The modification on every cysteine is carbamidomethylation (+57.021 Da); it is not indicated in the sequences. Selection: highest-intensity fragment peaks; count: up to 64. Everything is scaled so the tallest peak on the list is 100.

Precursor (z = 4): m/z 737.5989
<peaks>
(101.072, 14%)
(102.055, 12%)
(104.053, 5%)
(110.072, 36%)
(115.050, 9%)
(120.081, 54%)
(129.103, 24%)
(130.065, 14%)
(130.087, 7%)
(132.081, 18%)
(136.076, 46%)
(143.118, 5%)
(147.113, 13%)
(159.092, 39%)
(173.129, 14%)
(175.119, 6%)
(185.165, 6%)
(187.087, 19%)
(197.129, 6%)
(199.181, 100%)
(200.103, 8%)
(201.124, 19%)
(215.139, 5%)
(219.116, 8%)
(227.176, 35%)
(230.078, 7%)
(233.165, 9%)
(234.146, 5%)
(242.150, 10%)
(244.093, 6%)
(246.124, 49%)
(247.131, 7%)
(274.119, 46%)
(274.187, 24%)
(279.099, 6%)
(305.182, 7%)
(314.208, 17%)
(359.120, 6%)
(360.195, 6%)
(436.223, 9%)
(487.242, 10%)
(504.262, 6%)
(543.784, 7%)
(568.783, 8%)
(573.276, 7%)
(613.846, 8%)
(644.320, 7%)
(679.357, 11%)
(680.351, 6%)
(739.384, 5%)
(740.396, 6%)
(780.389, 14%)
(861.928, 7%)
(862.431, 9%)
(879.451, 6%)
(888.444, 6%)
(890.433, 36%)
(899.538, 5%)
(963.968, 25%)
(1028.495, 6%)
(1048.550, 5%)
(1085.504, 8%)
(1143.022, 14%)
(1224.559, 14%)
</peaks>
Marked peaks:
ion	m/z
y1+ +K	147.11
y2+ +S	234.15
y3+ +A	305.18
y4+ +M	436.22
y5+ +H	573.28
y6+ +A	644.32
y8+ +LM	888.44
y12++	679.36
y14++ +SN[Deamidated]	780.39
y15++ +Y	861.93
y16++ +G	890.43
y17++ +F	963.97
y18++ +E	1028.50
y19++ +N	1085.50
y20++ +D	1143.02
y21++ +Y	1224.56
b2+ +LI	227.18
b3+ +S	314.21
y1-H2O+	129.10
y1-NH3+	130.09
a2+	199.18
int(IS-CO)	173.13
int(IS)	201.12
int(DN)	230.08
int(NE)	244.09
int(SW-CO)	246.12
int(SW)	274.12
int(YD)	279.10
int(DNE)	359.12
Imm-E	102.06
Imm-M	104.05
Imm-H	110.07
Imm-F	120.08
Imm-Y	136.08
Imm-W	159.09
y15++ iso1	862.43
Sequences that fit:
1. LISWYDNEFGYSN[Deamidated]RVVDLMAHMASK (0.99)
Mods: deamidation on N13
Chemical formula: C132H195N33O40S2
Monoisotopic mass: 2946.3681 Da
Error: -0.5 ppm
Matched intensity: 75%
Protein's organism: Homo sapiens
Stretches of unproven order: S12-N13, R14-D17, L18-M19

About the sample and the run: The sample material stems from Homo sapiens. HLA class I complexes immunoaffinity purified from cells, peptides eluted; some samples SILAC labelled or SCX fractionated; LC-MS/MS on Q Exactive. Sample details: material: cells; extract: HLA class I bound peptides (immunoprecipitation); fraction: SCX fraction 3. How were the ions fragmented? By HCD.